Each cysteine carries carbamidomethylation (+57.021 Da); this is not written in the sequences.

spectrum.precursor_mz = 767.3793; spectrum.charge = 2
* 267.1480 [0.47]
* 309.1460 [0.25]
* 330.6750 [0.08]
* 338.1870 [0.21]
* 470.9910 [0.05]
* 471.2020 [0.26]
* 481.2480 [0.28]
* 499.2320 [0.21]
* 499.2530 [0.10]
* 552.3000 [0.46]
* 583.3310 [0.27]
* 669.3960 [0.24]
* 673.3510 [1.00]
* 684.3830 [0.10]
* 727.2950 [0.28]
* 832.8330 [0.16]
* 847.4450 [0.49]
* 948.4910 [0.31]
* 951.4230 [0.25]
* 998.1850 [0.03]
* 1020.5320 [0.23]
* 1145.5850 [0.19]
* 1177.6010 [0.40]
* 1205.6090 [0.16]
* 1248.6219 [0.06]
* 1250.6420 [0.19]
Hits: {"GMPAGTATYTLTGHR": "99%"}
Mods: none
Monoisotopic mass: 1532.7406 Da
Error: +2.3 ppm
Bond coverage: 7 of 14
Protein's organism: Chlamydomonas reinhardtii
Precursor neutral mass: 1532.744 Da
Order taken from the database: G1-M2, G5-A7, L11-R15
Annotation:
y13^2: 673.35
y7: 847.45
y11: 1177.60
y8: 948.49
y5: 583.33
b10: 951.42
PAGTAT internal: 499.25
y6: 684.38
y12: 1248.62

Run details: Digestion was done with trypsin. Instrument of acquisition: Q Exactive.